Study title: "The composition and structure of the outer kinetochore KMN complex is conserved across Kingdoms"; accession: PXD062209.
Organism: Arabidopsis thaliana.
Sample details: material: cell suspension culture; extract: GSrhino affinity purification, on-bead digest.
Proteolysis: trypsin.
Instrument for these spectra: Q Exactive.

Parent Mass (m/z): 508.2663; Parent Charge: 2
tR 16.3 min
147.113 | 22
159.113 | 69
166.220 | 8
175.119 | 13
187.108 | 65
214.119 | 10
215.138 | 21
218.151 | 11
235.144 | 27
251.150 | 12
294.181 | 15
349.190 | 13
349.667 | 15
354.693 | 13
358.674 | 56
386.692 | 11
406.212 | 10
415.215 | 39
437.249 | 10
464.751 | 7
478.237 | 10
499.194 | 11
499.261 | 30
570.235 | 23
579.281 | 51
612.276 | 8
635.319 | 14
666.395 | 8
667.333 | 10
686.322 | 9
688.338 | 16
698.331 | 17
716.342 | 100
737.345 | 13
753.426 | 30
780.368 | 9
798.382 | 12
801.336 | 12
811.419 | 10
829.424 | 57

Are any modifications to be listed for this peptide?
No, none.

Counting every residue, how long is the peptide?
A total of 9 residues.

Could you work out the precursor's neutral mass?
Result 1014.518 Da; calc: (m/z − 1.00728) × 2.

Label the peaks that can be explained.
y1 at 147.113; y2 at 218.151; y3 at 349.190; y4 at 478.237; y5 at 579.281; y6 at 716.342; y6^2+ at 358.674; y7 at 829.424; y7^2+ at 415.215; y8^2+ at 464.751; b2 at 187.108; b4 at 437.249; b7 at 798.382; y6-H2O at 698.331; y6-H2O^2+ at 349.667; y7-H2O at 811.419; y7-H2O^2+ at 406.212; b7-H2O at 780.368; a2 at 159.113; prec-H2O^2+ at 499.261; internal IH at 251.150; internal HTEM at 499.194

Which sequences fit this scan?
{"SVIHTEMAK": "very high"}

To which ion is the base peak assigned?
m/z 716.342 is y6: the last 6 residues (HTEMAK), charge 1+.

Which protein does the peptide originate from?
(thale cress) hypothetical protein (AT9943_LOCUS11645, A0A7G2EMB4), residues 127 to 135 (other genes whose proteins hold it: 3).

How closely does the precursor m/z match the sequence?
Error +1.2 ppm vs. calculated m/z 508.2657.